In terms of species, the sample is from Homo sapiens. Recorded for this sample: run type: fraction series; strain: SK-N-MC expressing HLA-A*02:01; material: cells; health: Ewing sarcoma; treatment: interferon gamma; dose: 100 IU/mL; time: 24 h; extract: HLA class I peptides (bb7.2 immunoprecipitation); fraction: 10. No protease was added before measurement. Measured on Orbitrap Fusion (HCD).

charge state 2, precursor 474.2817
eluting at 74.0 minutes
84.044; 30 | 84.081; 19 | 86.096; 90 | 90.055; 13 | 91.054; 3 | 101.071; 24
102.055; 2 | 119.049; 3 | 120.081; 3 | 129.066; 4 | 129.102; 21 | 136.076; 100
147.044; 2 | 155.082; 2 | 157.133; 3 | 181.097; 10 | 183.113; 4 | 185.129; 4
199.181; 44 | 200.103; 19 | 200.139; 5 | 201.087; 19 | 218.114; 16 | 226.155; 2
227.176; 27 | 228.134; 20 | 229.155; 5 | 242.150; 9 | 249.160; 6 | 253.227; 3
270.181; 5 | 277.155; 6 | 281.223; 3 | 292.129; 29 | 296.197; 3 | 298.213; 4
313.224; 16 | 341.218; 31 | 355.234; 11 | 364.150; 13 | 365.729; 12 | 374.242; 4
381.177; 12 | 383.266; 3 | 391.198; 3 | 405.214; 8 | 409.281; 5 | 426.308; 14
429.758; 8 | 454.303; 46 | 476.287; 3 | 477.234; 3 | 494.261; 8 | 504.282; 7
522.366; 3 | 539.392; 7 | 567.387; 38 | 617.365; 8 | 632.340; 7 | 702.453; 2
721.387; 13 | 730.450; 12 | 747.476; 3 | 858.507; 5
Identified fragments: y1 +A = 90.055 | y2 +Q = 218.114 | y3 +Y = 381.177 | y4 +I = 494.261 | y7 +AGV = 721.387 | b2 +II = 227.176 | b3 +A = 298.213 | b4 +G = 355.234 | b5 +V = 454.303 | b6 +I = 567.387 | b7 +Y = 730.450 | b8 +Q = 858.507 | y2-H2O = 200.103 | y2-NH3 = 201.087 | y3-NH3 = 364.150 | y4-NH3 = 477.234 | a2 = 199.181 | a5 = 426.308 | a6 = 539.392 | a7 = 702.453 | internal AG = 129.066 | internal IA-CO = 157.133 | internal IA = 185.129 | internal AGV = 228.134 | internal IAG = 242.150 | internal IY-CO = 249.160 | internal GVI = 270.181 | internal IY = 277.155 | internal YQ = 292.129 | internal IAGV = 341.218 | internal IYQ = 405.214 | internal VIYQ = 504.282 | imm(Q-NH3) = 84.044 | imm(L/I) = 86.096 | imm(Q) = 101.071 | imm(Y) = 136.076
Best candidate: IIAGVIYQA, 99%
Error: +0.1 ppm
Intensity explained: 81%
Backbone bonds with an ion: 7 of 8
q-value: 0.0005
Protein's organism: Homo sapiens
Observed mass: 946.549 Da